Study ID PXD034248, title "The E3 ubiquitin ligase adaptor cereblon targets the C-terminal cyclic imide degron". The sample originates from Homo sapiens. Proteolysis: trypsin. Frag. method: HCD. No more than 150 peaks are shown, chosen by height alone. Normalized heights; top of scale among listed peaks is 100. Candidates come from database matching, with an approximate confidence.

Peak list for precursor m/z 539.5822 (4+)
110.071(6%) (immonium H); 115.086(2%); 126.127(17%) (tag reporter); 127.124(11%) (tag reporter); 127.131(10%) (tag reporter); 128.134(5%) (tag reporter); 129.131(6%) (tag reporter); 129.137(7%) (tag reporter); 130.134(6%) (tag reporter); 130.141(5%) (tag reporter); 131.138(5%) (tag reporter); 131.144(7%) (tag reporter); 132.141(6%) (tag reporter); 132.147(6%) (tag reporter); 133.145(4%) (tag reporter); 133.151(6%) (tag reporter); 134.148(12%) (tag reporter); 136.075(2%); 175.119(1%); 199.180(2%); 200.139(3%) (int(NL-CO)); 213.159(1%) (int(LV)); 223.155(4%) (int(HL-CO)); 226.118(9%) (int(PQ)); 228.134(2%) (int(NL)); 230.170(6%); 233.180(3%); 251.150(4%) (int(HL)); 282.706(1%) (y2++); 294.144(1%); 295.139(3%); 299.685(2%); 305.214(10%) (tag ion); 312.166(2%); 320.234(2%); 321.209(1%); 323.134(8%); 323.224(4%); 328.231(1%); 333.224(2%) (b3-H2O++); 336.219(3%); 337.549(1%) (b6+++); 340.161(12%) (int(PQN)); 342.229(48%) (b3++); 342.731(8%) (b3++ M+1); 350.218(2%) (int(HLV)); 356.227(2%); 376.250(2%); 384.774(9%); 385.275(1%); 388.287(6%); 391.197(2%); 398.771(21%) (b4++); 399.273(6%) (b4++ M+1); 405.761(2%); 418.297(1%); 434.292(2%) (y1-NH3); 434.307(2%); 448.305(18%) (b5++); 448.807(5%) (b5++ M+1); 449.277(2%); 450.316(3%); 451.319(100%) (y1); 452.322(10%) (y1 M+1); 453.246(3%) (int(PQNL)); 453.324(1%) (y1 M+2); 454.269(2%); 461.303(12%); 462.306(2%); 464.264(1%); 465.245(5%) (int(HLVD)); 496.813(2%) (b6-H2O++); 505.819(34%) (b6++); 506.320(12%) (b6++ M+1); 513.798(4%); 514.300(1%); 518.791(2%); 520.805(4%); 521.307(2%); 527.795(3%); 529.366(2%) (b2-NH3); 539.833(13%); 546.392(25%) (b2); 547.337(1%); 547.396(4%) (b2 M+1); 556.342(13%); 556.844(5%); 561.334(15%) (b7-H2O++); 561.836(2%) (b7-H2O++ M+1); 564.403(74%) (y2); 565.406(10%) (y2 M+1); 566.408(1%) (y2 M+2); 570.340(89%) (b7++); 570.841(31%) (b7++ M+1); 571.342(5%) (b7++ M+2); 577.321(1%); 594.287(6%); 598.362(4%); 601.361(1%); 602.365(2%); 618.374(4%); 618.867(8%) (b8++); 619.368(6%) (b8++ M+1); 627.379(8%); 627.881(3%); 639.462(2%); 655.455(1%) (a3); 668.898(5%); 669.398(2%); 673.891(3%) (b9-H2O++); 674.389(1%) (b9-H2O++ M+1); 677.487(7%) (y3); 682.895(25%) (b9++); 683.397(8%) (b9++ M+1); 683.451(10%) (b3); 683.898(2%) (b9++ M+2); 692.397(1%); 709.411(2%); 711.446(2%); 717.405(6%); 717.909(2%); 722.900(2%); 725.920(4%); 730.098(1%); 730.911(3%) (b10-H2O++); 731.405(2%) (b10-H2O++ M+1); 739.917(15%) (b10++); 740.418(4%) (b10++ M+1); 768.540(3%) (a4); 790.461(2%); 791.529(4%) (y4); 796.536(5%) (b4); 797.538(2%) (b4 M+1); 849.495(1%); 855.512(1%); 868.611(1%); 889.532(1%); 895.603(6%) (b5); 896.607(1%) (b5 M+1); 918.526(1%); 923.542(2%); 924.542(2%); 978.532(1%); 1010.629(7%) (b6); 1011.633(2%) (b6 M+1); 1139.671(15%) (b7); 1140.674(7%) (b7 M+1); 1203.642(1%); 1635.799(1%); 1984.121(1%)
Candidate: LK[TMTpro]HLVDEPQNLIK[TMTpro] (firm)
Calculated monoisotopic mass: 2154.3022 Da
Matched intensity: 80%
Organism: Bos taurus
Measured neutral mass: 2154.300 Da